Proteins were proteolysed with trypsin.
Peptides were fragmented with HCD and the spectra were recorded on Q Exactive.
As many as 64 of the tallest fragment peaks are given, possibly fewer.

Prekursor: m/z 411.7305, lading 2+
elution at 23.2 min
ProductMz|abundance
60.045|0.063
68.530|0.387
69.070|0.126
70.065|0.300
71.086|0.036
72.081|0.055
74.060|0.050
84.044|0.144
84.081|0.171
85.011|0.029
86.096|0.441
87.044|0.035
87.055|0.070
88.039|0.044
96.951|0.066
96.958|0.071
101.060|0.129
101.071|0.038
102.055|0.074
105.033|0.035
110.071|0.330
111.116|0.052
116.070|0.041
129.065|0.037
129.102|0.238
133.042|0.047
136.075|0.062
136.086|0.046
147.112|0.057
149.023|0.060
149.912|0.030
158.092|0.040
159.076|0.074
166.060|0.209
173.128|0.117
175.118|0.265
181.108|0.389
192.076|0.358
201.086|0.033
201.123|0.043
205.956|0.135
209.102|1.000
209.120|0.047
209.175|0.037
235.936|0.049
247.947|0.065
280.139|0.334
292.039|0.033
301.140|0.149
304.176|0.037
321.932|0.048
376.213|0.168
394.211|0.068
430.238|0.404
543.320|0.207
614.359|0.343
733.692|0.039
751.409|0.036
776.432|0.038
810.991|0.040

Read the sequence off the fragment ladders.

The neutral mass of the precursor (m/z 411.7305, 2+) is 821.446 Da.

Stepping through the y ions from the C-terminus, beginning from water plus a proton (19.018):
y1 175.118: +156.100 = R
y(n) 430.238: +255.120 = a gap, not read here
y(n) 543.320: +113.082 = L/I
y(n) 614.359: +71.039 = A
y(n) 751.409: +137.050 = H
MH+ minus the last y ion: 71.04 = A

b-ion ladder, read starting at the N-terminus, from a single proton (1.007):
b2 209.102: +208.095 = a gap that fits A + H (order open)
b3 280.139: +71.037 = A

The steps fix AHAL[255.120 Da]R, where a mass stands for residues that they leave open. Read L as L or I.

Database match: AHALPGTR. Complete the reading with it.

255.120 Da is PGT, whose residues add up to 255.122.
Its calculated mass is 821.451 Da, and the precursor gives 821.446.

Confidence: 0.98
What each peak is:
y1	175.118
y4	430.238
y5	543.320
y6	614.359
y7	751.409
y7^2	376.213
b2	209.102
b3	280.139
y1-NH3	158.092
a2	181.108
int. GT	159.076
immonium P	70.065
immonium T	74.060
immonium L/I	86.096
immonium H	110.071